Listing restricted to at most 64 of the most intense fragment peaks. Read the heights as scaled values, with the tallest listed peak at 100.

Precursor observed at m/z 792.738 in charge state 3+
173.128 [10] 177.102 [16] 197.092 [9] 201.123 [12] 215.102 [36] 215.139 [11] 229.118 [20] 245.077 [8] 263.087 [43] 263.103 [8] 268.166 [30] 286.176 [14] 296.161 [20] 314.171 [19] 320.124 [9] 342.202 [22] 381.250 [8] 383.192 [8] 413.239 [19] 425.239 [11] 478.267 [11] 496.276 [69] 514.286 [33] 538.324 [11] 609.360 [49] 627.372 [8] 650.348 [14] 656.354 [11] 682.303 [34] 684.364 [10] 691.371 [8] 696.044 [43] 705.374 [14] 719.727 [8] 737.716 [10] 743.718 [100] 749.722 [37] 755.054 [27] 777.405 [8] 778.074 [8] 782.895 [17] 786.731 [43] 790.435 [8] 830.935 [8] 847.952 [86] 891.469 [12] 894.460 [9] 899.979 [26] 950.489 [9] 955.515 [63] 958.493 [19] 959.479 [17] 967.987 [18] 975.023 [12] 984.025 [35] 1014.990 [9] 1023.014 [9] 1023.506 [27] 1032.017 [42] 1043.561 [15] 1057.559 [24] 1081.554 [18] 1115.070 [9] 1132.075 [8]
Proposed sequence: [Acetyl]-ATVQQLEGRWRLVDSKGFDE [almost certain, 99%]
Theoretical neutral mass: 2375.1870 Da
Bond coverage: 13 of 19
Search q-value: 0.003
Protein match: Fatty acid-binding protein 5 (FABP5, Q01469)
Residues: 2-21
Fragment annotation: b14++ at 847.952 | b16++ at 955.515 | prec-H2O+++ at 786.731 | y2 at 263.087 | y17++ at 1032.017 | b2 at 215.102 | b17++ at 984.025 | y6 at 682.303 | y17-NH3++ at 1023.506 | y19+++ at 755.054 | b18++ at 1057.559 | b3-H2O at 296.161 | b3 at 314.171 | y18++ at 1081.554 | y16++ at 967.987 | y16-NH3++ at 959.479 | y13++ at 782.895 | a3 at 286.176 | TV internal at 201.123 | b17-H2O++ at 975.023 | b15++ at 891.469 | b11++ at 684.364 | TV-CO internal at 173.128 | b2-H2O at 197.092 | y17-H2O++ at 1023.014 | b19++ at 1115.070 | GFD internal at 320.124 | FD internal at 263.103 | y2-H2O at 245.077 | y19++ at 1132.075 | b13++ at 790.435

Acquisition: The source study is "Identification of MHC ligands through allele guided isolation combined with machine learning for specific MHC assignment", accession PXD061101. Sample organism: Homo sapiens. Recorded for this sample: strain: LP-1; material: cell line MHC class I immunopeptides; extract: 20% acetonitrile C18 elution. Data were acquired on peptides that had not been treated with a protease. Instrument: Q Exactive, HCD.